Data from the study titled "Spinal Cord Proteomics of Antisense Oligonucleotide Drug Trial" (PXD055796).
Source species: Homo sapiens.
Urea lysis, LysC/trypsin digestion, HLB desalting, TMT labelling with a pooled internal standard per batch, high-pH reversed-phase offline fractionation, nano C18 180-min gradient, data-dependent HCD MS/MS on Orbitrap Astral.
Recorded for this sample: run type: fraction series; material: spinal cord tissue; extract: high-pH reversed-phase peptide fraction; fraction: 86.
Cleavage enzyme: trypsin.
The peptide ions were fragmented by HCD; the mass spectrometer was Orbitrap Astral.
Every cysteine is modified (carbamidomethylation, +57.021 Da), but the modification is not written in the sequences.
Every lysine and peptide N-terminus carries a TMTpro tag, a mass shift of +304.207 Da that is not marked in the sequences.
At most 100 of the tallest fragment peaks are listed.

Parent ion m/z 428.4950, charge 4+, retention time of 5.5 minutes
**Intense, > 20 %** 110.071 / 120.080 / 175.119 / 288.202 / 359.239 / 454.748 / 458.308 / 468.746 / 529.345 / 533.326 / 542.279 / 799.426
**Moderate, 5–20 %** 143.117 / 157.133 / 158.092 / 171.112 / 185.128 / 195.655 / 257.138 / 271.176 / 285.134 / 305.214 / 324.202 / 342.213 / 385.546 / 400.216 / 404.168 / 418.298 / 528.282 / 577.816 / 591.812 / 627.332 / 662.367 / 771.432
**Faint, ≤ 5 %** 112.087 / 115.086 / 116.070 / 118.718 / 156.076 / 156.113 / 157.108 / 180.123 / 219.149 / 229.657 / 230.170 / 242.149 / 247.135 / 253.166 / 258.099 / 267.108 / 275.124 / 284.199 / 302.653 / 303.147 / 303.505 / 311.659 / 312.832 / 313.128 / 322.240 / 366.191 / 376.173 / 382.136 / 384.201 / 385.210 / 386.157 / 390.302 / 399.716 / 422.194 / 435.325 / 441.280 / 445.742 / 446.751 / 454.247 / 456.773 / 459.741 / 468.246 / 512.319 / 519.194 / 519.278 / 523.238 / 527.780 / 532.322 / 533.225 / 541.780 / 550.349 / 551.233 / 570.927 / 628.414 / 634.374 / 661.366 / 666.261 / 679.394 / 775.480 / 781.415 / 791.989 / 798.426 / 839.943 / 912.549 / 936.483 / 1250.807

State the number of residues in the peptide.
It has 12 residues.

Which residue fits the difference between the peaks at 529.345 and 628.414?
For a gap of 99.069, the match is valine (V), with residue mass 99.068.

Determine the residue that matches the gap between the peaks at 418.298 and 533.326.
Peak-to-peak difference 115.028; matches aspartate (D), residue mass 115.027.

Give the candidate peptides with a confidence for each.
{"IDEHHFVAVALR": 0.99}

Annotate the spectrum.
[(175.119, "y1"), (288.202, "y2"), (359.239, "y3"), (180.123, "y3²⁺"), (458.308, "y4"), (229.657, "y4²⁺"), (529.345, "y5"), (628.414, "y6"), (775.480, "y7"), (456.773, "y8²⁺"), (418.298, "b1"), (533.326, "b2"), (662.367, "b3"), (799.426, "b4"), (400.216, "b4²⁺"), (936.483, "b5"), (468.746, "b5²⁺"), (312.832, "b5³⁺"), (542.279, "b6²⁺"), (591.812, "b7²⁺"), (627.332, "b8²⁺"), (157.108, "y1-H2O"), (158.092, "y1-NH3"), (271.176, "y2-NH3"), (342.213, "y3-NH3"), (441.280, "y4-NH3"), (512.319, "y5-NH3"), (781.415, "b4-H2O"), (459.741, "b5-H2O²⁺"), (390.302, "a1"), (634.374, "a3"), (771.432, "a4"), (143.117, "internal VA-CO"), (157.133, "internal AL-CO"), (171.112, "internal VA"), (185.128, "internal AL"), (242.149, "internal AVA"), (257.138, "internal HF-CO"), (267.108, "internal EH"), (275.124, "internal HH"), (284.199, "internal VAL"), (285.134, "internal HF"), (382.136, "internal DEH"), (384.201, "internal HFV"), (386.157, "internal EHH-H2O"), (404.168, "internal EHH"), (422.194, "internal HHF"), (519.194, "internal DEHH"), (551.233, "internal EHHF"), (110.071, "immonium H"), (112.087, "immonium R-NH3"), (120.080, "immonium F"), (305.214, "tag ion")]

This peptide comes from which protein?
L-aminoadipate-semialdehyde dehydrogenase-phosphopantetheinyl transferase (AASDHPPT, Q9NRN7), residues 235 to 246.

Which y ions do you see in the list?
y1, y2, y3, y4, y5, y6, y7 and y8.